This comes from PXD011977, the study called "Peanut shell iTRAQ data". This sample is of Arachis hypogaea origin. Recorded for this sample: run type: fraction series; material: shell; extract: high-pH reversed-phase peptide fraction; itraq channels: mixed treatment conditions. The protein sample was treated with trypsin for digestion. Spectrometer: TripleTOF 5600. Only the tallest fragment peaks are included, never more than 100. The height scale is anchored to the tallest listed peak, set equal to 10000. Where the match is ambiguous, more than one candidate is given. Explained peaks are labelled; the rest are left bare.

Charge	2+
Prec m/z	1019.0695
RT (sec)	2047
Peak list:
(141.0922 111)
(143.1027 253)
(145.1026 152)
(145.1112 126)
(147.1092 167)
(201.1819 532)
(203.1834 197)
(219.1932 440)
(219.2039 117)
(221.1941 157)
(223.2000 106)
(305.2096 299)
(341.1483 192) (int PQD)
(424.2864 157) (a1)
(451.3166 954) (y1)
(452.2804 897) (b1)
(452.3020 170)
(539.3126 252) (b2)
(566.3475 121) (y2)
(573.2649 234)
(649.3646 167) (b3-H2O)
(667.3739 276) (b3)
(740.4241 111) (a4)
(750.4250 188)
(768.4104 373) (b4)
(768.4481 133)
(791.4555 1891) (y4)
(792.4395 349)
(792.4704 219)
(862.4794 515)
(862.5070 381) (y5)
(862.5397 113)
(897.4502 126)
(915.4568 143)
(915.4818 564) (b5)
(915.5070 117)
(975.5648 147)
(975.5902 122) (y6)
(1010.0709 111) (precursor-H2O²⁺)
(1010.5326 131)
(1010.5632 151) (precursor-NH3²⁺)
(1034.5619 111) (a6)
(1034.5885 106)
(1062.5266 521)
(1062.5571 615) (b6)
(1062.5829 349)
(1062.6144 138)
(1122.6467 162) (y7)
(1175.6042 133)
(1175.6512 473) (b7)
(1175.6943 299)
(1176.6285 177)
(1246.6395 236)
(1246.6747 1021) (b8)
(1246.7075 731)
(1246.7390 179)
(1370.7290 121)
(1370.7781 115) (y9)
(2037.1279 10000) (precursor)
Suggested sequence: [iTRAQ8plex]-FSQTFFLAPQDK[iTRAQ8plex] - 99%
Modified residues: an iTRAQ 8-plex tag on the N-terminus and an iTRAQ 8-plex tag on K12 | Chemical formula: C82[13C]14H145N21[15N]2O25 | Calculated monoisotopic mass: 2036.1192 Da | Share of listed intensity explained: 70% | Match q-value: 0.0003 | From protein: Ras GTPase-activating protein-binding protein (Ahy_B01g056636, A0A445AZ83) | Residues: 111-122 | Species: Arachis hypogaea | Measured neutral mass: 2036.124 Da